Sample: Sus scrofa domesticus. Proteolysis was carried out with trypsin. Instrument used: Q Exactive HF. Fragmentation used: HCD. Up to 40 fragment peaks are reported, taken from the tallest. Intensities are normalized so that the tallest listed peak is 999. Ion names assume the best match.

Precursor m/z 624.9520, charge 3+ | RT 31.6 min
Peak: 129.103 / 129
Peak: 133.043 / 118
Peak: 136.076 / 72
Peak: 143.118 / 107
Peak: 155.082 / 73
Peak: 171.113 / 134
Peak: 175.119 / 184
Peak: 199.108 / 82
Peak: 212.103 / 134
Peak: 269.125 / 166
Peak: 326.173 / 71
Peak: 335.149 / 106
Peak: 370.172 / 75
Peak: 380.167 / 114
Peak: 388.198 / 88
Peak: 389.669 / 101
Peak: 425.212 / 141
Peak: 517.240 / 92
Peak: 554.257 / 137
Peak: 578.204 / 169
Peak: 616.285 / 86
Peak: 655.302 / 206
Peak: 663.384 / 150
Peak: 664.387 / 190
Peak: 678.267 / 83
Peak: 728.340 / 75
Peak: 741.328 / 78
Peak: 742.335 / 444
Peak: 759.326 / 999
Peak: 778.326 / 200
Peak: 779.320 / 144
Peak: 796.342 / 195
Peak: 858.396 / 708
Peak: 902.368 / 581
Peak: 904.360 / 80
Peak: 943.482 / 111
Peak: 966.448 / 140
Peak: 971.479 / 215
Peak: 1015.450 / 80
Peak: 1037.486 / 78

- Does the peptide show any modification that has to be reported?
  Yes, the peptide bears carbamidomethylation on the N-terminus and carbamidomethylation on C9.

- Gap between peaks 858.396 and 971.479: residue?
  A residue mass of 113.084, that of leucine or isoleucine (L/I), matches the observed gap of 113.083.

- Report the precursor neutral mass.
  1871.834 Da, calculated as (m/z − 1.00728) × 3.

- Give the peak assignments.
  {"y1": 175.12, "y3": 425.21, "y4": 554.26, "y5": 655.30, "y6": 742.34, "y7": 902.37, "y8": 1015.45, "b1": 171.11, "b6": 759.33, "b6^2": 380.17, "b7": 858.40, "b8": 971.48, "a1": 143.12, "a8": 943.48, "imm. C(cam)": 133.04, "imm. Y": 136.08}

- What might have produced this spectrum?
  * [+57.0215]-ISRDDDVIC[+57.0215]STEYSR | fairly confident

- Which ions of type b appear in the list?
  b1, b6, b7 and b8.

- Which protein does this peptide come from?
  Laminin subunit alpha-5 (A0A480YRQ6), residues 206 to 220; the same sequence is also encoded elsewhere (other genes: 9).

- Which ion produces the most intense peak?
  The signal at m/z 759.326 corresponds to b6, namely the first 6 residues (ISRDDD), charge 1+.

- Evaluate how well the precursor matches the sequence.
  m/z calculated: 624.9513. Resulting error: +1.2 ppm.